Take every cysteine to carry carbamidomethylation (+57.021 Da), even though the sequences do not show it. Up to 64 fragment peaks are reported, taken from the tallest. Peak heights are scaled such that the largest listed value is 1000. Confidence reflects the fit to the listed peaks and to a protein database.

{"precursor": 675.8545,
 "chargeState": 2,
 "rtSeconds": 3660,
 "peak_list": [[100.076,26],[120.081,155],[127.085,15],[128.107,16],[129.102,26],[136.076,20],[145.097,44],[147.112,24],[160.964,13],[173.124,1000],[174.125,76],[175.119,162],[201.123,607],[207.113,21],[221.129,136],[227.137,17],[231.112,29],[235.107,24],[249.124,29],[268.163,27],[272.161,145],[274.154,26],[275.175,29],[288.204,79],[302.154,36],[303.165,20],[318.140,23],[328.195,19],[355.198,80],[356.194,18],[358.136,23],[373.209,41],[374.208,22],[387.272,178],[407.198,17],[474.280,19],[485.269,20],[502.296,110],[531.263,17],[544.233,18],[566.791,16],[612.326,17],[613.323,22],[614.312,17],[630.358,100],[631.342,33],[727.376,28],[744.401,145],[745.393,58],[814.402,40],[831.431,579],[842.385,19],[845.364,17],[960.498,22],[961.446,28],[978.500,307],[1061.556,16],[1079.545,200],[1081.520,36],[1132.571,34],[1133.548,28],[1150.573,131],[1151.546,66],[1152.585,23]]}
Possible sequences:
1) SLATFSNQDVIR: 99%
Modified residues: none
Chemical formula: C58H95N17O20
Precursor mass error: +0.4 ppm
Cleavages seen: 10 of 11
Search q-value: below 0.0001
From protein: Xaa-Pro dipeptidyl-peptidase (pepX, Q04L26)
Protein positions: 157-168
Measured neutral mass: 1349.694 Da
Residues the ladder does not order: S1-L2
Ion assignments:
F immonium	120.08
y1	175.12
b2	201.12
int(FS-28)	207.11
int(TF-28)	221.13
int(TF-18)	231.11
int(FS)	235.11
int(TF)	249.12
b3	272.16
y2	288.20
b4-18	355.20
int(NQD)	358.14
b4	373.21
y3	387.27
y4-17	485.27
y4	502.30
y10-18^2	566.79
y5	630.36
y6-17	727.38
y6	744.40
y7-17	814.40
y7	831.43
y8-18	960.50
y8	978.50
y9	1079.55
y10-18	1132.57
y10-17	1133.55

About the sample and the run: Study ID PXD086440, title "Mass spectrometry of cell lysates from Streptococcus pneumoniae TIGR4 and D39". The study's record names Streptococcus pneumoniae TIGR4 and Streptococcus pneumoniae D39. Sample conditions: strain: TIGR4; genotype: wild type; material: cell lysate; extract: size-exclusion fractions 4-5, >10 kDa, SDS-PAGE band. Digestion enzyme: trypsin. Tandem mass spectra were obtained on Q Exactive HF.